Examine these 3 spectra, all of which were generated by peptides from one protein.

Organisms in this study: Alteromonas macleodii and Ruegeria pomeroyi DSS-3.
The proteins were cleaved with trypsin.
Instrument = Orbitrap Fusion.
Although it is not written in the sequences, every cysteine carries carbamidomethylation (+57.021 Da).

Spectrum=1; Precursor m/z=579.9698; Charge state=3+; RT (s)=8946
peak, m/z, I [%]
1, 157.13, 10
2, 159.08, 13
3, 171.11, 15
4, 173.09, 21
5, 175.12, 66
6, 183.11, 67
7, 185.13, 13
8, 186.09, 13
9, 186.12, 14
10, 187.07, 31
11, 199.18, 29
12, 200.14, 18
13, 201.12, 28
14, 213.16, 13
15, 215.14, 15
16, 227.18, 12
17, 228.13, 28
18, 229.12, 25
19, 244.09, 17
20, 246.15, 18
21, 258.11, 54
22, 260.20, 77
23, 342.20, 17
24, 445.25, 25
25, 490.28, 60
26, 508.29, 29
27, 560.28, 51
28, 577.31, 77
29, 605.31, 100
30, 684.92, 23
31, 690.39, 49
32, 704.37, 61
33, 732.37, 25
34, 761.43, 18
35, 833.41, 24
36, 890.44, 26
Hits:
* TRFTALASGEVDMLAR 99%
Peak assignments:
- internal AL-CO, 157.13
- internal AS, 159.08
- internal TA, 173.09
- y1, 175.12
- internal AL, 185.13
- internal GE, 187.07
- internal EV-CO, 201.12
- internal EV, 229.12
- y2, 246.15
- y4, 490.28
- b5-NH3, 560.28
- b5, 577.31
- y5, 605.31
- b6, 690.39
- y6, 704.37
- y14-NH3²⁺, 732.37
- b7, 761.43
- y7, 833.41
- y8, 890.44

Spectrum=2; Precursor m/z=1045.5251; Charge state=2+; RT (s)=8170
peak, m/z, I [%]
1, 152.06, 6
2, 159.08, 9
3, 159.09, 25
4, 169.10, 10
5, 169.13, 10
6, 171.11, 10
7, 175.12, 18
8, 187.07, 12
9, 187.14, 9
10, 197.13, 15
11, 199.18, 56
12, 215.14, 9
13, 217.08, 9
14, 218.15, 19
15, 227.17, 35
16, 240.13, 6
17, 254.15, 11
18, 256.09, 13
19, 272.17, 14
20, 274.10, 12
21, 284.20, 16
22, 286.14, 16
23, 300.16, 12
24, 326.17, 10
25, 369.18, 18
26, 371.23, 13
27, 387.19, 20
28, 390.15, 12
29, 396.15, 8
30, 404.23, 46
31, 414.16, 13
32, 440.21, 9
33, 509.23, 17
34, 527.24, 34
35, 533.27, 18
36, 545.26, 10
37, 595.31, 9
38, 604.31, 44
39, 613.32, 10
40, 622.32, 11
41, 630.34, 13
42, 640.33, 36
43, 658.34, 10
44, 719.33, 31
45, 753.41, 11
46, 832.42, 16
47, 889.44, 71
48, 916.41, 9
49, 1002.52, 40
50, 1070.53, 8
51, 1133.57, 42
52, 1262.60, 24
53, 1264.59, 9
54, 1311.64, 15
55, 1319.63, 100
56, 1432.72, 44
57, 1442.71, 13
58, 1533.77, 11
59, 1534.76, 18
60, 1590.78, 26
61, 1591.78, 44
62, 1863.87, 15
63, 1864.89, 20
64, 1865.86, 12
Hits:
* ILGSEGTLGEMLGLDAEWAK 99%
Peak assignments:
- internal GT, 159.08
- imm. W, 159.09
- internal LG, 171.11
- internal EG, 187.07
- internal TL-CO, 187.14
- internal TL-H2O, 197.13
- a2, 199.18
- internal TL, 215.14
- internal SE, 217.08
- y2, 218.15
- b2, 227.17
- internal GSE-H2O, 256.09
- internal GSE, 274.10
- b3, 284.20
- internal GLD, 286.14
- internal LGE, 300.16
- b4, 371.23
- y3, 404.23
- y4, 533.27
- y5, 604.31
- a7, 630.34
- b7-H2O, 640.33
- b7, 658.34
- y6, 719.33
- b8-H2O, 753.41
- y7, 832.42
- y8, 889.44
- y9, 1002.52
- y10, 1133.57
- y11, 1262.60
- y12, 1319.63
- y13, 1432.72
- y14, 1533.77
- y14+i, 1534.76
- y15, 1590.78
- y15+i, 1591.78
- y18, 1863.87

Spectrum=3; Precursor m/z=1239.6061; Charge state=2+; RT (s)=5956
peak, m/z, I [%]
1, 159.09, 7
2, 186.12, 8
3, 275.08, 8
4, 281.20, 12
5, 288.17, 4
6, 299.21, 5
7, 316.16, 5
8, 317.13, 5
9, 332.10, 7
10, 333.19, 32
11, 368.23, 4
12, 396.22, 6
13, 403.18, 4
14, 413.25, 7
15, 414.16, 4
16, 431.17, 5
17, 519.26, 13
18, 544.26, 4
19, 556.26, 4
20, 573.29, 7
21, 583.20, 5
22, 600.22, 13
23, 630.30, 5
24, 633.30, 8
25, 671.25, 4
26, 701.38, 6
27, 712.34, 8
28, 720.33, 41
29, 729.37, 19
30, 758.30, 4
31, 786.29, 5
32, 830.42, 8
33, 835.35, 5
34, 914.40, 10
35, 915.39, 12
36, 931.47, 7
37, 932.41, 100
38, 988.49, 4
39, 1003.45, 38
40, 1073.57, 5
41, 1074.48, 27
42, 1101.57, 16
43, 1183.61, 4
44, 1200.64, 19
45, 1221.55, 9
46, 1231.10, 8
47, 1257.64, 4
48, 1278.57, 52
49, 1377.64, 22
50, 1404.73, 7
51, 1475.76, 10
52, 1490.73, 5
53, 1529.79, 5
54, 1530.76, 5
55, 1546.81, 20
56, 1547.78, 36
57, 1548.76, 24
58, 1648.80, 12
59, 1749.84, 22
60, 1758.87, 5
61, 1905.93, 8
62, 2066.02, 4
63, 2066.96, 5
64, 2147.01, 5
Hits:
* GKLNCGVTTGLVGFAAPDSNGEWK 99%
Peak assignments:
- imm. W, 159.09
- b2, 186.12
- internal NC, 275.08
- b3-H2O, 281.20
- b3, 299.21
- y2-NH3, 316.16
- internal CGV, 317.13
- internal NCG, 332.10
- y2, 333.19
- b4-NH3, 396.22
- b4, 413.25
- internal PDSN, 414.16
- internal NCGV, 431.17
- y4, 519.26
- b5, 573.29
- internal PDSNGE, 600.22
- b6, 630.30
- y5, 633.30
- a7, 701.38
- b7-NH3, 712.34
- y6, 720.33
- b7, 729.37
- b8, 830.42
- y7, 835.35
- y8-H2O, 914.40
- y8-NH3, 915.39
- b9, 931.47
- y8, 932.41
- b10, 988.49
- y9, 1003.45
- y10, 1074.48
- b11, 1101.57
- b12-NH3, 1183.61
- b12, 1200.64
- y11, 1221.55
- prec-NH3²⁺, 1231.10
- b13, 1257.64
- y12, 1278.57
- y13, 1377.64
- b14, 1404.73
- b15, 1475.76
- y14, 1490.73
- b16-NH3, 1529.79
- b16, 1546.81
- y16, 1648.80
- y17, 1749.84
- b18, 1758.87
- y19, 1905.93

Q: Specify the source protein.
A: Glutamate/glutamine/aspartate/asparagine ABC transporter, periplasmic substrate-binding protein (SPO0519, Q5LW24, Ruegeria pomeroyi).

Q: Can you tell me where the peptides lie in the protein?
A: GKLNCGVTTGLVGFAAPDSNGEWK (74-97), TRFTALASGEVDMLAR (127-142), ILGSEGTLGEMLGLDAEWAK (316-335).

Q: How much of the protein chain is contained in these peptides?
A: Sequence coverage is 16% (60 of 380 residues).